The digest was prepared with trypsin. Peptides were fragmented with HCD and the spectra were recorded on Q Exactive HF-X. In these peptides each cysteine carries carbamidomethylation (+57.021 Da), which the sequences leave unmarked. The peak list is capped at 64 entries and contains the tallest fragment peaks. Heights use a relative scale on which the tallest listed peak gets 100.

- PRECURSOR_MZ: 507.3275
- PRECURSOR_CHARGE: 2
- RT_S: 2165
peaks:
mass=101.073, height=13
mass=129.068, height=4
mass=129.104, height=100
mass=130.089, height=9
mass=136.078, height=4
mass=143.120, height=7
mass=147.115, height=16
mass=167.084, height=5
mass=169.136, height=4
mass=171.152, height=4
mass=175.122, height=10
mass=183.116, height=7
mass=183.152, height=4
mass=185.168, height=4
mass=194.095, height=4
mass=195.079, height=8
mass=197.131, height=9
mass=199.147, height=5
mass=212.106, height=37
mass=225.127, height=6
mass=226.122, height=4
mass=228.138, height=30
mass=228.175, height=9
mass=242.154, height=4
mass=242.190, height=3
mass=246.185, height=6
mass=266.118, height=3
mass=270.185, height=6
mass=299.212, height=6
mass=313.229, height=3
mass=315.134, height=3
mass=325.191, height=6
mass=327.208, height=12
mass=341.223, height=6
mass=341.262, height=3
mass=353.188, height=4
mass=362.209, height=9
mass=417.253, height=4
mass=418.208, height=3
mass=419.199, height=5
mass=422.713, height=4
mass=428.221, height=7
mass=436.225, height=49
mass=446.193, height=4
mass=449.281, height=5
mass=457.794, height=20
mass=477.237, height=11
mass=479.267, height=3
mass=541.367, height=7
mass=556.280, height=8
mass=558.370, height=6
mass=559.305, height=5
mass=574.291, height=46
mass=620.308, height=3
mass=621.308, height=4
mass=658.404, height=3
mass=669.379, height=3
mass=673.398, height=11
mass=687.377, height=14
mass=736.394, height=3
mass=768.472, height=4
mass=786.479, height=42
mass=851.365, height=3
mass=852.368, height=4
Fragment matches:
- y1 +K, 147.115
- y2 +V, 246.185
- y5 +QAL, 558.370
- y6 +D, 673.398
- y7 +L, 786.479
- y8^2 +K, 457.794
- b2 +VK, 228.175
- b3 +L, 341.262
- b7, 768.472
- y1-H2O, 129.104
- y1-NH3, 130.089
- y8-NH3^2, 449.281
- imm Q, 101.073
Peptide call: VKLDQALVK [confident]
Molecular formula: C46H84N12O13; Error: +12.2 ppm; Share of listed intensity explained: 37%; Bonds covered: 6 of 8; Order not shown by the fragments: Q5-L7